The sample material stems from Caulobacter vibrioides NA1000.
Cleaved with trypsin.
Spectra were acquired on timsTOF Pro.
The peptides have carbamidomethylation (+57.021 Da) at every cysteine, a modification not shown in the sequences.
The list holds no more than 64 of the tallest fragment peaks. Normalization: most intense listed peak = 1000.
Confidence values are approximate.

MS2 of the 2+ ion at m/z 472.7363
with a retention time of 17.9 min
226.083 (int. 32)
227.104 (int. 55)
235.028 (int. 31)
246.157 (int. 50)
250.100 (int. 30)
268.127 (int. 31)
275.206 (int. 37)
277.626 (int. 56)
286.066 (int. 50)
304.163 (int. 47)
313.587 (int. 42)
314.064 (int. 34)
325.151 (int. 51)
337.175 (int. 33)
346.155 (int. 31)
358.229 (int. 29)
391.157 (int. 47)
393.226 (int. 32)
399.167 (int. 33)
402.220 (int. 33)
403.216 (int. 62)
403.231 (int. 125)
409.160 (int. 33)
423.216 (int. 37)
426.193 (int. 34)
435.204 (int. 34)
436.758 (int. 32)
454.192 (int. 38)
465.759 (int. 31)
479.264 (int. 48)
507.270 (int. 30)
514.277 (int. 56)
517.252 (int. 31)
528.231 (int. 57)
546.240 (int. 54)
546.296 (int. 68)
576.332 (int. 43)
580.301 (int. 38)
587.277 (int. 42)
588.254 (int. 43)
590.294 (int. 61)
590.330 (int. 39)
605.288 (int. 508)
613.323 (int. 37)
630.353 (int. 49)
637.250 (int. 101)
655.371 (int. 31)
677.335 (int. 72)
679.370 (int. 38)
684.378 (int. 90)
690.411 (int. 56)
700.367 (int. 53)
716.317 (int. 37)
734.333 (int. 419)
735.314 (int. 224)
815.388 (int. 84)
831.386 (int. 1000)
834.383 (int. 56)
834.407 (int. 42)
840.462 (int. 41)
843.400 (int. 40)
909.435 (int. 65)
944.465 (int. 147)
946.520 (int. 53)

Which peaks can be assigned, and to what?
304.163 y2 +ER | 403.231 y3 +V | 605.288 y5 +SD | 734.333 y6 +E | 831.386 y7 +P | 587.277 y5-H2O | 716.317 y6-H2O | 944.465 parent | 227.104 int(PE) | 528.231 int(PESDV)

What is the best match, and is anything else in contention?
1. LPESDVER | 99%

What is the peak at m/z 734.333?
The signal at m/z 734.333 corresponds to y6, namely the last 6 residues (ESDVER), charge 1+.

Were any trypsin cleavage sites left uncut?
Zero missed sites.